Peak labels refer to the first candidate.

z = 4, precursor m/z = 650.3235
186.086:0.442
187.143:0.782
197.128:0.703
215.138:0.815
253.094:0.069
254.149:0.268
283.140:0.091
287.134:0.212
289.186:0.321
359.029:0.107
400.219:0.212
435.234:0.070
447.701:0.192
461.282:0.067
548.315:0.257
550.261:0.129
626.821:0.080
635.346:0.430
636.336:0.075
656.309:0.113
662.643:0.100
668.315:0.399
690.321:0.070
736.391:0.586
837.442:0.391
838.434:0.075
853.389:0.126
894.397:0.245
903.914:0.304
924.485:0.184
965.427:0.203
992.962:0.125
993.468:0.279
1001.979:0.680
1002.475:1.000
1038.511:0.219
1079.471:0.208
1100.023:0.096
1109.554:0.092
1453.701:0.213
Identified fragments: {"y4": 461.282, "y5": 548.315, "y6": 635.346, "y7": 736.391, "y8": 837.442, "y10": 1038.511, "y11": 1109.554, "y15": 1453.701, "y17²⁺": 853.389, "y18²⁺": 903.914, "y20²⁺": 1001.979, "y20³⁺": 668.315, "y22²⁺": 1100.023, "b2": 215.138, "b4": 400.219, "y14-NH3²⁺": 690.321, "y20-H2O²⁺": 992.962, "y20-NH3²⁺": 993.468, "b2-H2O": 197.128, "b3-H2O": 254.149, "a2": 187.143, "int GQ": 186.086, "int HD": 253.094, "int GQP": 283.140, "int TGQ": 287.134, "int PVTH": 435.234, "int PVTHD": 550.261, "y20²⁺ iso1": 1002.475}
Potential peptides:
#1 LTGQPVPVTHDGTADANSTTSSTGKR, 99%
Chemical formula: C106H176N34O42; Precursor mass error: -1.2 ppm; Explained intensity: 83%; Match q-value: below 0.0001; Protein: K Homology domain-containing protein (PHATRDRAFT_44729, B7FVF4); Residues: 23-48; Protein's organism: Phaeodactylum tricornutum; Precursor neutral mass: 2597.265 Da; Residues the ladder does not order: L1-T2, G3-Q4, P5-V6, P7-V8, H10-D11, G12-D15, N17-S18, T23-R26

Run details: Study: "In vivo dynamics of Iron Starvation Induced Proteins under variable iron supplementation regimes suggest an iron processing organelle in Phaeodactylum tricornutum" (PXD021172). The sample originates from Phaeodactylum tricornutum. Experimental condition: material: cells. The enzyme used for digestion was trypsin. Measured on Q Exactive Plus.